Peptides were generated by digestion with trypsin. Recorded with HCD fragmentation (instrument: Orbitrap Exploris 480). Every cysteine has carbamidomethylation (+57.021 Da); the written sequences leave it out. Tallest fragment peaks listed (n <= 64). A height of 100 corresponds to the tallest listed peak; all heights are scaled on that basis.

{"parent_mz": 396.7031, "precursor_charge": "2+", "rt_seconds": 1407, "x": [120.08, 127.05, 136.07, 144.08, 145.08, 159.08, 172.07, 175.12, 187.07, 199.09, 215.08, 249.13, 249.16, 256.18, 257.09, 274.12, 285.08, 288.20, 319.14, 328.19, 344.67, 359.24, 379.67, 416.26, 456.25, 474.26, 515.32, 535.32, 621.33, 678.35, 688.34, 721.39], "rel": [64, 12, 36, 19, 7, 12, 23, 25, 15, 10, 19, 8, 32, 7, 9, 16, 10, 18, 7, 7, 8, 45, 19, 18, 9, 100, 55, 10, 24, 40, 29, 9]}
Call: NGFDAIR
Est. probability: 99%
PTMs: none
Formula: C34H53N11O11
Theoretical neutral mass: 791.3926 Da
Precursor error: -1.2 ppm
Explained intensity: 56%
Bonds covered: 6 of 6
Neutral mass: 791.392 Da
Order taken from the database: none
Identified fragments: y1 at 175.12; y2 at 288.20; y3 at 359.24; y4 at 474.26; y5 at 621.33; y6 at 678.35; b2 at 172.07; b3 at 319.14; y4-H2O at 456.25; a2 at 144.08; internal DA-CO at 159.08; internal DA at 187.07; F immonium at 120.08